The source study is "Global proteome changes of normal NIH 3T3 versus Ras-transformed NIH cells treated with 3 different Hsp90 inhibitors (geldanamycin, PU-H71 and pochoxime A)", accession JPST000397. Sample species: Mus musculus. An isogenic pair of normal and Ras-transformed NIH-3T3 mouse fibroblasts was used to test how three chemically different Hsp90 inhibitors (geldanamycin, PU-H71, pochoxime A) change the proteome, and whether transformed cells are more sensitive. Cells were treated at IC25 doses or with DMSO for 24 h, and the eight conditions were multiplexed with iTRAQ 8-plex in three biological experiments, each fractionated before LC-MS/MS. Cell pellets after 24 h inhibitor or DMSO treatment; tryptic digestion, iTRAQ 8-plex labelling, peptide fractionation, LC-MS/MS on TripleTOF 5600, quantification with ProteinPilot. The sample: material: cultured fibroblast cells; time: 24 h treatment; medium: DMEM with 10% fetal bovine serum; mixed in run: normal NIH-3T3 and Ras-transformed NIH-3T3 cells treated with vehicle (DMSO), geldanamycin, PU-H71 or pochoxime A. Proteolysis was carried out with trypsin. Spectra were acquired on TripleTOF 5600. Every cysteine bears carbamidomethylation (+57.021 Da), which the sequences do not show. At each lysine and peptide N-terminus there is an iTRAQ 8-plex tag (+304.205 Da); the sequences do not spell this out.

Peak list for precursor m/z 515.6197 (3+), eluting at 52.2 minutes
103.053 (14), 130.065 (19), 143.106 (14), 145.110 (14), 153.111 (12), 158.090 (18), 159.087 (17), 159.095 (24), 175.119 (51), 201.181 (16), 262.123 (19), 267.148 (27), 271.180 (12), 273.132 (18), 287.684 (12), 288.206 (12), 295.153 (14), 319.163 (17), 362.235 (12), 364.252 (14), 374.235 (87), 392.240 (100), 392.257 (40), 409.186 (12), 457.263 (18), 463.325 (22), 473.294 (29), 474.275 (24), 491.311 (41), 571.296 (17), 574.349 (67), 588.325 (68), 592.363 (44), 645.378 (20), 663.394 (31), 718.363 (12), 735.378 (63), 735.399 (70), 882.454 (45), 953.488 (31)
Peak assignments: 175.119 -> y1, 288.206 -> y2, 474.275 -> y3, 588.325 -> y4, 735.399 -> y5, 882.454 -> y6, 953.488 -> y7, 392.240 -> b1, 491.311 -> b2, 592.363 -> b3, 663.394 -> b4, 158.090 -> y1-NH3, 271.180 -> y2-NH3, 457.263 -> y3-NH3, 571.296 -> y4-NH3, 718.363 -> y5-NH3, 473.294 -> b2-H2O, 574.349 -> b3-H2O, 645.378 -> b4-H2O, 364.252 -> a1, 463.325 -> a2, 409.186 -> internal FFN
Plausible peptides:
* SVTAFFNWLR: secure
Formula: C67[13C]7H109N18[15N]O17; Monoisotopic mass: 1543.8454 Da; Precursor mass error: -5.3 ppm; Matched intensity: 63%; From protein: Eukaryotic translation initiation factor 4 gamma 1 (Eif4g1, Q6NZJ6); Protein positions: 1581-1590; Neutral mass: 1543.837 Da